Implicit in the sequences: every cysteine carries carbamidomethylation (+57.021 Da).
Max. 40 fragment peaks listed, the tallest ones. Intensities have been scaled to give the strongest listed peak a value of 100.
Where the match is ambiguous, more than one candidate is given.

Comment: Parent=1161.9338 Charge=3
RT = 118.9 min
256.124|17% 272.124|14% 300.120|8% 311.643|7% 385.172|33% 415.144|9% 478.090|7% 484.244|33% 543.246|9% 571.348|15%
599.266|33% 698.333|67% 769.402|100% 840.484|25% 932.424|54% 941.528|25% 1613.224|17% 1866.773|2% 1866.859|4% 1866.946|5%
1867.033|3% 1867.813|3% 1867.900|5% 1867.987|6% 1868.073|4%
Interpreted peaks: 272.12 int. AAE | 300.12 int. PDS | 385.17 b4 | 415.14 int. PDSD | 484.24 b5 | 571.35 y5 | 599.27 b6 | 698.33 b7 | 840.48 y8 | 932.42 b9 | 941.53 y9 | 1867.99 y18
ID: [+42.0106]-AAAEVDVAYLSTQVGVPDSDLNTALTAPTPDLVK
Confidence in the match: strong
Formula: C153H247N37O55
Monoisotopic mass: 3482.7668 Da
Explained intensity: 64%
Bond coverage: 9 of 33
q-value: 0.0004
Source protein: Nucleoprotein TPR/MLP1 domain-containing protein (SMACR_00642, A0A8S8ZY40)
Observed mass: 3482.780 Da

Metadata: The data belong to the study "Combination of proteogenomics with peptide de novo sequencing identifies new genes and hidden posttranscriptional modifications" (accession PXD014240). Organism of origin: Sordaria macrospora. Conditions of this sample: strain: R19027 (wild type); genotype: wild type; genome: PRJNA391581; material: mycelium; time: 7 days; medium: BMM liquid medium; method: trypsin digestion, pH 8. The protein sample was treated with trypsin for digestion.